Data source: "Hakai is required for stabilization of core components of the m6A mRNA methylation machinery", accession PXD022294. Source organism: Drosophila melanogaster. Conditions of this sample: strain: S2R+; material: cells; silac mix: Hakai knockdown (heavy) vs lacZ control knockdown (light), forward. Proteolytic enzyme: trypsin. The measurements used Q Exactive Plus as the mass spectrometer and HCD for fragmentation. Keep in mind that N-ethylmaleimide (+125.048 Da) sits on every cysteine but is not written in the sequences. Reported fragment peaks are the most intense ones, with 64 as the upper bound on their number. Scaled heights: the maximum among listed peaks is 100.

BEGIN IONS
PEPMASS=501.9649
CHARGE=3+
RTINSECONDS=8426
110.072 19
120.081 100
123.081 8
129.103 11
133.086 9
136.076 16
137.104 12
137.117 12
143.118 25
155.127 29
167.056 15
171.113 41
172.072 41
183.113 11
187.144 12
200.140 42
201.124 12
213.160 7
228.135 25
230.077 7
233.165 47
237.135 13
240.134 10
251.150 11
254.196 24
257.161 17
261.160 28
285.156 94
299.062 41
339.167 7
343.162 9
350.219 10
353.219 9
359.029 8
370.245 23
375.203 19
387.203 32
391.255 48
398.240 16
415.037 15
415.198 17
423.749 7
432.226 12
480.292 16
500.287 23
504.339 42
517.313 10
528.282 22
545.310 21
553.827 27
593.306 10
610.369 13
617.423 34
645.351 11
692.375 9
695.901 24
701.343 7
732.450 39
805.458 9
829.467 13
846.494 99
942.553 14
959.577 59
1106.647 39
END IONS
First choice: LGNLFLNDLLHVK[Label:13C(6)15N(2)] (almost certain, 99%)
PTMs: a heavy SILAC label on K13 | Chemical formula: C64[13C]6H114N16[15N]2O18 | Theoretical neutral mass: 1502.8700 Da | Error: +1.9 ppm | Matched intensity: 79% | Cleavages seen: 12 of 12 | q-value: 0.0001 | Protein match: Serine/threonine-protein kinase polo (polo, P52304) | Position in protein: 151-163
Assigned peaks:
110.072	immonium H
120.081	immonium F
137.117	y1-H2O
143.118	a2
155.127	y1
171.113	b2
172.072	int(GN)
200.140	int(NL-CO)
228.135	int(NL)
230.077	int(ND)
233.165	int(LF-CO)
237.135	int(HV)
251.150	int(LH)
254.196	y2
257.161	a3
261.160	int(LF)
285.156	b3
343.162	int(LND)
350.219	int(LHV)
370.245	a4
375.203	int(NLF)
391.255	y3
398.240	b4
423.749	y7++
432.226	int(GNLF)
480.292	y8++
504.339	y4
517.313	a5
528.282	b5-NH3
545.310	b5
553.827	y9++
610.369	y10++
617.423	y5
695.901	y12++
732.450	y6
829.467	y7-NH3
846.494	y7
942.553	y8-NH3
959.577	y8
1106.647	y9